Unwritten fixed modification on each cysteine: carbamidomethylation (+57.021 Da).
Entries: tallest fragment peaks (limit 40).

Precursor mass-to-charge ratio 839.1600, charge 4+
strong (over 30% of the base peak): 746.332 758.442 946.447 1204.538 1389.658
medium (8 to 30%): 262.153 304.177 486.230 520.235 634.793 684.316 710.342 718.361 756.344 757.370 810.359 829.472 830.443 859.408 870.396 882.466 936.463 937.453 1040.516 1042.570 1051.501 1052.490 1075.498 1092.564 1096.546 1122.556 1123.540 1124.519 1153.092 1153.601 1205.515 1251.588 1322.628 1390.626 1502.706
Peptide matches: {"EEINFVEIKGDDQLSGAQQWMTKSLTEEK": 0.50, "another sequence or form": 0.50}
Assignments: 859.408 -> b15²⁺, 1040.516 -> y18²⁺, 1051.501 -> b19²⁺, 1251.588 -> b22-H2O²⁺, 1389.658 -> b12

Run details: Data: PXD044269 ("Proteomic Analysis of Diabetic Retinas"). Sample from Mus musculus. Experimental condition: strain: C57BL/6J; material: retina; extract: global proteome (no glycan enrichment). Digestion was done with trypsin. Spectra were acquired by HCD fragmentation; the instrument was LTQ Orbitrap Velos.